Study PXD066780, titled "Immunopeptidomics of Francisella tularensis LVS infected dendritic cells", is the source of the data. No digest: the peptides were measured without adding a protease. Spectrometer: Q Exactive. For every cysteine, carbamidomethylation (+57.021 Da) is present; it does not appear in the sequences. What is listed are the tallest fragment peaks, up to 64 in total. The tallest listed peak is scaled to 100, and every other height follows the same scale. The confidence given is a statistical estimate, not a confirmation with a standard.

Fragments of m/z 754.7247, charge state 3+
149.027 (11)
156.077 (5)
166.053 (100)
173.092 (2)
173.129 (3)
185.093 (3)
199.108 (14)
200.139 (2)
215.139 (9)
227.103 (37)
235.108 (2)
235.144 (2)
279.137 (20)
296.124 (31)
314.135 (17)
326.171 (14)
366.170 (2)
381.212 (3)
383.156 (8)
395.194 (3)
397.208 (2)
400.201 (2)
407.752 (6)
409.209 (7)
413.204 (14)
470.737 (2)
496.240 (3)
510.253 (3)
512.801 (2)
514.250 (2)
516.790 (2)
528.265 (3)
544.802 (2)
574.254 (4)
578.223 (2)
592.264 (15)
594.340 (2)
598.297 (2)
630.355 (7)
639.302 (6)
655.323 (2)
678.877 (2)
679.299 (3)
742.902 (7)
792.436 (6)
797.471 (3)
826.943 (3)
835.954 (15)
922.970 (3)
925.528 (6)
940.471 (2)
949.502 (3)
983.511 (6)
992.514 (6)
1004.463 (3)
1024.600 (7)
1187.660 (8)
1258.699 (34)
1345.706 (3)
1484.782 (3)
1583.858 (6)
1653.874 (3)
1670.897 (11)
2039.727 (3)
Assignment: KKLGPCLQVYAPEVSPESIM[Oxidation] - near certain
Mods: oxidation on M20
Elemental formula: C100H164N24O31S2
Monoisotopic mass: 2261.1436 Da
Error: +3.8 ppm
Organism: Mus musculus
Precursor neutral mass: 2261.152 Da
Stretches of unproven order: K1-L7, P12-E13, P16-E17
Assignments:
* 166.05 = y1+
* 227.10 = internal-PE
* 1258.70 = b11+
* 296.12 = internal-SPE-H2O
* 279.14 = y2+
* 314.14 = internal-SPE
* 835.95 = b15++
* 592.26 = y5+
* 199.11 = internal-PE-CO
* 326.17 = internal-PEV
* 413.20 = internal-PEVS
* 1670.90 = b15+
* 215.14 = y2-CH4SO+
* 1187.66 = b10+
* 742.90 = b13++
* 1024.60 = b9+
* 1583.86 = b14+
* 983.51 = b18-H2O++
* 992.51 = b18++
* 792.44 = b14++
* 925.53 = b8+
* 639.30 = internal-PEVSPE
* 574.25 = y5-H2O+
* 826.94 = b15-H2O++
* 797.47 = b7+
* 185.09 = internal-SP
* 510.25 = internal-PEVSP
* 1004.46 = y9+
* 1653.87 = b15-NH3+
* 528.27 = y5-CH4SO+
* 1484.78 = b13+
* 679.30 = y6+
* 366.17 = y3+
* 594.34 = b10++
* 512.80 = b9++
* 397.21 = internal-APEV
* 235.11 = internal-YA